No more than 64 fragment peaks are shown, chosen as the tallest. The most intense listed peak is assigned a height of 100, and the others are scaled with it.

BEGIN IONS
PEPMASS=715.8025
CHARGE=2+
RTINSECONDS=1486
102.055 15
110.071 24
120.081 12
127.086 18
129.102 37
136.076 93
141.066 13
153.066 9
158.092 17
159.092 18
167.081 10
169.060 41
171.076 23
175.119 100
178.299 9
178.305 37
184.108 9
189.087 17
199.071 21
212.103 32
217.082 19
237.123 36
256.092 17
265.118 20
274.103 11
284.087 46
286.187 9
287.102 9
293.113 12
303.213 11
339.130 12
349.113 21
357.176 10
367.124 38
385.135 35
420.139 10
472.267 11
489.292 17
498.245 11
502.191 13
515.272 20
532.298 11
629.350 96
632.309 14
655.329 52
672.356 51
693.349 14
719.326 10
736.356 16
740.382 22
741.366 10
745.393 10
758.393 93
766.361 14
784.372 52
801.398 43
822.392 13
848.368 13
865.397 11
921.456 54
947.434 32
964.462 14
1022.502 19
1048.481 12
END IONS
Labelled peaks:
m/z 102.06: a1
m/z 136.08: imm. Y
m/z 158.09: y1-NH3
m/z 159.09: imm. W
m/z 169.06: b2-H2O
m/z 175.12: y1
m/z 274.10: a3
m/z 284.09: b3-H2O
m/z 385.14: b4-H2O
m/z 515.27: y3-NH3
m/z 532.30: y3
m/z 672.36: y5-CH4SO
m/z 719.33: y5-NH3
m/z 736.36: y5
m/z 801.40: y6-CH4SO
m/z 848.37: y6-NH3
m/z 865.40: y6
m/z 964.46: y7-CH4SO
Possible sequences:
1) EGDTYEGM(+15.99)WK(+43.01)R - 30%

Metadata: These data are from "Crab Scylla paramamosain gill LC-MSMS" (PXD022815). Sample from Scylla paramamosain. Peptides were generated by digestion with trypsin. Fragment spectra were generated by HCD and measured on Orbitrap Fusion Lumos.